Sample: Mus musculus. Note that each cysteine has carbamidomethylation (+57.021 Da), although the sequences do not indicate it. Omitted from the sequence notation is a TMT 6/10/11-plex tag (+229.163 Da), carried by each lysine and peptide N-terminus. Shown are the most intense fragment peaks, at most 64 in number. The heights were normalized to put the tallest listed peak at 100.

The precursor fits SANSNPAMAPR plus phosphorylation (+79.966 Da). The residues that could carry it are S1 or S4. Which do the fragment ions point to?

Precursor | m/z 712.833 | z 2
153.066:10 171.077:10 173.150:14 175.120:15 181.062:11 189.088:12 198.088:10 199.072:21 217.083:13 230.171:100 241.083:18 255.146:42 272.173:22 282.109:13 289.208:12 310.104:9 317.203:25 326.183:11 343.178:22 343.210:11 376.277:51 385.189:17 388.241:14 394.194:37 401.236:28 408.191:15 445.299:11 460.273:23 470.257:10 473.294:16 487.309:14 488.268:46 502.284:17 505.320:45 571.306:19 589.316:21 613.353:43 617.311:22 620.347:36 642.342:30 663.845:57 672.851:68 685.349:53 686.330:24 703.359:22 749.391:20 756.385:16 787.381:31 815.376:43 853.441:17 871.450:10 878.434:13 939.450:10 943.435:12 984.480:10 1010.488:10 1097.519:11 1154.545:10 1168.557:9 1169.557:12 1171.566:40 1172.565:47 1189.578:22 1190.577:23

The ion evidence from b1 at 317.203, b2 at 388.241 and b3 at 502.284 matches a modified S4 and not a modification on S1. Modification site S4, peptide SANS(+79.97)NPAMAPR.

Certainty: almost certain, 99%
Assignments:
- y1, 175.120
- y2, 272.173
- y3, 343.210
- y6, 642.342
- y7, 756.385
- b1, 317.203
- b2, 388.241
- b3, 502.284
- y2-NH3, 255.146
- y3-NH3, 326.183
- y9-H3PO4, 939.450
- y10-H3PO4, 1010.488
- b4-H3PO4, 571.306
- b5-H3PO4, 685.349
- b7-H3PO4, 853.441
- b8-H3PO4, 984.480
- a1, 289.208
- precursor-H3PO4 2+, 663.845
- whole tag, 230.171